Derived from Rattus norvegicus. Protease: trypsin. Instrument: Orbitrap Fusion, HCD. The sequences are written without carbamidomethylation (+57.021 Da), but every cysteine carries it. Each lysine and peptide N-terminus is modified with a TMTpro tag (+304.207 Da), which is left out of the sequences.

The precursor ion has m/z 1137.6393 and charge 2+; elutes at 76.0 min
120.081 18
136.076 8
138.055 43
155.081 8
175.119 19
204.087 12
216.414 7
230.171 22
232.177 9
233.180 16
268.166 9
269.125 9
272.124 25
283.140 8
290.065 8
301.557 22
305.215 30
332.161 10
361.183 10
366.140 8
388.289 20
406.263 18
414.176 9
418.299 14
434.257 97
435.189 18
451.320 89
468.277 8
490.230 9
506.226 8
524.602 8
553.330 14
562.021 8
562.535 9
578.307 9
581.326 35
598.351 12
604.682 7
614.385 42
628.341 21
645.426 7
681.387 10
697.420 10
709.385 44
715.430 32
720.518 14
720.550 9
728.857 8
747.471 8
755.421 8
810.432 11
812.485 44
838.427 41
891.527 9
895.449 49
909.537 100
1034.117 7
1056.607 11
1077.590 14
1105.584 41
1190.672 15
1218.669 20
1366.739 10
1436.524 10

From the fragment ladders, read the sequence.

Taking the precursor at m/z 1137.6393 with its charge of 2+, we get a neutral mass of 2273.264 Da.

y series (read from the C-terminus; start 19.018, water plus a proton):
y1 451.320: +432.302 = K(+304.21)
y2 614.385: +163.065 = Y
y3 715.430: +101.045 = T
y4 812.485: +97.055 = P
y5 909.537: +97.052 = P
y6 1056.607: +147.070 = F
Spacing between the final y ion and MH+: 1217.66 = a gap (residues unknown)

b ions read from the N-terminal end; the starting point is a proton (1.007):
b1 434.257: +433.250 = E with the terminal +304.21
b2 581.326: +147.069 = F
b3 709.385: +128.059 = Q
b4 838.427: +129.042 = E
b5 895.449: +57.022 = G
b7 1105.584: +210.135 = a gap (could be L/I + P, in either order)
b8 1218.669: +113.085 = L/I

These singly charged ions give only part of the sequence: EFQEG{210.135}LFPPTYK. Each L may be isoleucine.

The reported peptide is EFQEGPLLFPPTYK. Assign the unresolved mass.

210.135: PL, 210.137 by calculation
The whole peptide comes to 2273.259 Da, against 2273.264 measured.

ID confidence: 99%
Assignments: 909.537 = y5 | 434.257 = b1 | 451.320 = y1 | 895.449 = b5 | 812.485 = y4 | 709.385 = b3 | 614.385 = y2 | 1105.584 = b7 | 838.427 = b4 | 581.326 = b2 | 715.430 = y3 | 305.215 = tag ion | 1218.669 = b8 | 120.081 = Imm-F | 406.263 = a1 | 1190.672 = a8 | 553.330 = a2 | 1077.590 = a7 | 1056.607 = y6 | 810.432 = a4 | 697.420 = y3-H2O | 681.387 = a3 | 268.166 = int(GPL) | 891.527 = y5-H2O | 155.081 = int(GP) | 136.076 = Imm-Y